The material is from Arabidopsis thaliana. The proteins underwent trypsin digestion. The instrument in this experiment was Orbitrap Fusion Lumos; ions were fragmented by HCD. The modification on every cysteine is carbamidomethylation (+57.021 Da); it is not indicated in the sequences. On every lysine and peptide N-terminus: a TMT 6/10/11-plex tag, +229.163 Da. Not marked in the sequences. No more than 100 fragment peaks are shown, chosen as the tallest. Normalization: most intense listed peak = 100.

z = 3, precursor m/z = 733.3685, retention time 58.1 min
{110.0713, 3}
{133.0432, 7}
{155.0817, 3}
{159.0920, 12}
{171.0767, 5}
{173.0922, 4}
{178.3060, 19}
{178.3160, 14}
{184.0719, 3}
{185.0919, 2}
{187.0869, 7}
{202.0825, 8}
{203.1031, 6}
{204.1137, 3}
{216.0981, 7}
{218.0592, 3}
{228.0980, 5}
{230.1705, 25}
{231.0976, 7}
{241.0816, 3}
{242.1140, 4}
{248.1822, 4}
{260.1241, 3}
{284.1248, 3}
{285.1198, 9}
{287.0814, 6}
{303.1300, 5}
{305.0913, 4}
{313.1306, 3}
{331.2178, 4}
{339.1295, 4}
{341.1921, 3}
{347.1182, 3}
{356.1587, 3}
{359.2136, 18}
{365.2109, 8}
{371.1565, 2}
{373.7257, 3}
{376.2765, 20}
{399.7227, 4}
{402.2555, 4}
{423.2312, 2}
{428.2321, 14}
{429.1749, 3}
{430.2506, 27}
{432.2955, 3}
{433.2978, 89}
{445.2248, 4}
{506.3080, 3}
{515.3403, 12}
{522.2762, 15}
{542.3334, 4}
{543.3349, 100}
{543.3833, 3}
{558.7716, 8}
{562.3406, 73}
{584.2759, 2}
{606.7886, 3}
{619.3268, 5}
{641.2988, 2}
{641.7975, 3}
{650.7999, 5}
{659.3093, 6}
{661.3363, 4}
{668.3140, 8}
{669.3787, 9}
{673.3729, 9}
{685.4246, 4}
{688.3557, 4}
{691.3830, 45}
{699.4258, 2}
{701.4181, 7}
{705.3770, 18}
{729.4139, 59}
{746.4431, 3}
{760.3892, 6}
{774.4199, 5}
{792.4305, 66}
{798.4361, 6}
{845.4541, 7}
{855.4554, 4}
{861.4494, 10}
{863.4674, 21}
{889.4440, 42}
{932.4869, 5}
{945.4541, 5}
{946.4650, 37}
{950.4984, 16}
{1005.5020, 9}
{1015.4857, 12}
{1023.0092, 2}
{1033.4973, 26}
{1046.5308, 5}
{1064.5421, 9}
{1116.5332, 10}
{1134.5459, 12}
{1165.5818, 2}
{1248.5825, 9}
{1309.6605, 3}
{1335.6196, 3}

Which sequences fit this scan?
1) EAIWCGSTNSATEEGK (prob. 99%)

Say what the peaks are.
376.28: y(1) | 433.30: y(2) | 562.34: y(3) | 691.38: y(4) | 792.43: y(5) | 863.47: y(6) | 950.50: y(7) | 1064.54: y(8) | 1165.58: y(9) | 359.21: b(1) | 430.25: b(2) | 543.33: b(3) | 729.41: b(4) | 889.44: b(5) | 946.47: b(6) | 1033.50: b(7) | 1134.55: b(8) | 1248.58: b(9) | 1335.62: b(10) | 673.37: y(4)-H2O | 774.42: y(5)-H2O | 845.45: y(6)-H2O | 423.23: y(6)-H2O 2+ | 932.49: y(7)-H2O | 1046.53: y(8)-H2O | 1015.49: b(7)-H2O | 1116.53: b(8)-H2O | 331.22: a(1) | 402.26: a(2) | 515.34: a(3) | 701.42: a(4) | 861.45: a(5) | 1005.50: a(7) | 155.08: int. AT-H2O | 173.09: int. AT | 184.07: int. NS-H2O | 202.08: int. NS | 203.10: int. TE-CO | 216.10: int. TN | 218.06: int. CG | 231.10: int. TE | 242.11: int. SAT-H2O | 260.12: int. SAT | 285.12: int. STN-H2O | 287.08: int. CGS-H2O | 303.13: int. STN | 305.09: int. CGS | 347.12: int. WC | 133.04: imm(C(cam)) | 159.09: imm(W) | 230.17: intact tag

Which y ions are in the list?
y1, y2, y3, y4, y5, y6, y7, y8 and y9.

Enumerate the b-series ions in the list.
b1, b2, b3, b4, b5, b6, b7, b8, b9 and b10.